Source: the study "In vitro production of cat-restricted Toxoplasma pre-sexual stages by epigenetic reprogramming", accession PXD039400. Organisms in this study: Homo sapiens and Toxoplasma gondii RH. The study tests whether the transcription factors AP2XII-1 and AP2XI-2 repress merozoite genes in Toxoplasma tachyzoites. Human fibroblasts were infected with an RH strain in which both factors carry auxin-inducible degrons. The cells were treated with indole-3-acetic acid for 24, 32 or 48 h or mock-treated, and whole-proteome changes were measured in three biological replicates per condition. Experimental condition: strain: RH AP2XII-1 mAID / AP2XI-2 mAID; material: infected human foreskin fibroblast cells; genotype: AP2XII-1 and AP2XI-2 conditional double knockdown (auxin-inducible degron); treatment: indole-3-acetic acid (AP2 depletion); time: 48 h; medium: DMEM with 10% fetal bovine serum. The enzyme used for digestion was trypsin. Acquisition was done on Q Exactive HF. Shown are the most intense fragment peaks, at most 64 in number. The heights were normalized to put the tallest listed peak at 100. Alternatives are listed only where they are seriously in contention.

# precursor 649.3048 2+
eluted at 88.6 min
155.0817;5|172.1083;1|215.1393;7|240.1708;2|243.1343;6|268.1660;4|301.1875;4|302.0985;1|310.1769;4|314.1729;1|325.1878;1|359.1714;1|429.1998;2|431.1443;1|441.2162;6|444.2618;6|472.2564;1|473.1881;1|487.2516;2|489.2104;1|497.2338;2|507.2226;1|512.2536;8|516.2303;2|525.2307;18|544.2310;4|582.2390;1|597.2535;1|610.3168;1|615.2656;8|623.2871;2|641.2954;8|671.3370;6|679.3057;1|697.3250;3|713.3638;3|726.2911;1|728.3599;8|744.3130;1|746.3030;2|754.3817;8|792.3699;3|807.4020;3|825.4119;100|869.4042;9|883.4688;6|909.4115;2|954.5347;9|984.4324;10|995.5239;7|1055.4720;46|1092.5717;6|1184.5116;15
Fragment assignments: y2 at 310.18, y3 at 441.22, y4 at 512.25, y5 at 641.30, y6 at 754.38, y7 at 869.40, y8 at 984.43, y9 at 1055.47, y10 at 1184.51, b2 at 243.13, b3 at 314.17, b4 at 429.20, b5 at 544.23, y5-H2O at 623.29, a2 at 215.14, a5 at 516.23, internal-ADD at 302.10, internal-EADD at 431.14, internal-DDIE at 473.19
Interpretation: IEADDIEAMYK
Match confidence: 99%
Bond coverage: 9 of 10
Likely interfering peptide: GFPGLPGPSGEPGK/2 at m/z 648.84, with y3 at 301.19, b4 at 359.17, b5 at 472.26, y5 at 487.25, y7 at 671.34, y8 at 728.36, y9 at 825.41, y12 at 1092.57